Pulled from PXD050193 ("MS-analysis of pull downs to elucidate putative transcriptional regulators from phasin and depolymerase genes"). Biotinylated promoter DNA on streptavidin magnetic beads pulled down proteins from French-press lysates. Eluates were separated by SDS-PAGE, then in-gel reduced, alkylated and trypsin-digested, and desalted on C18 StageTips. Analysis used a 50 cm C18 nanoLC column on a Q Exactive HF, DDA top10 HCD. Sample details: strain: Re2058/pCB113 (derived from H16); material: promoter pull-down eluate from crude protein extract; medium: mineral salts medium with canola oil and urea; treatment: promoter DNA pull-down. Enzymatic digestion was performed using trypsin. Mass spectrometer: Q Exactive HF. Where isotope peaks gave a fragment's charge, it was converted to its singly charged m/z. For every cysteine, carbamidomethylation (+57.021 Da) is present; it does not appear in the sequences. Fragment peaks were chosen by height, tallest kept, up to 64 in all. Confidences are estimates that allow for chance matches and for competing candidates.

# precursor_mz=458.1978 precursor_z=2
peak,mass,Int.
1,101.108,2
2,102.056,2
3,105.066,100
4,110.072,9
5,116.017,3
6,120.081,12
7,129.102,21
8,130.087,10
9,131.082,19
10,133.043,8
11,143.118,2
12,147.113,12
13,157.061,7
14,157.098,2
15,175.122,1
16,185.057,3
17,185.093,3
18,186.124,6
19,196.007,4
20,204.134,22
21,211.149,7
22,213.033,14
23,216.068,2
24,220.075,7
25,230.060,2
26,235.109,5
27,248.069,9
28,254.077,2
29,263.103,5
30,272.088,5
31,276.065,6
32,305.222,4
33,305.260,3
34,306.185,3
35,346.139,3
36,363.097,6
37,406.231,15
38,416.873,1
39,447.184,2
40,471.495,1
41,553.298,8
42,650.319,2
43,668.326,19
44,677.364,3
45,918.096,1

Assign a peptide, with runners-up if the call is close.
SCDFTTGK
ID confidence: 99%
Runners-up: none in contention

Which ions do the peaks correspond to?
y2: 204.134
y1-H2O: 129.102
y6: 668.326
y4: 406.231
F immonium: 120.081
y1: 147.113
y1-NH3: 130.087
b2: 248.069
y5: 553.298
C(cam) immonium: 133.043
a2: 220.075
y2-H2O: 186.124
b3: 363.097
b2-H2O: 230.060
K immonium: 101.108
y6-H2O: 650.319

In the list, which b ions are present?
b2 and b3.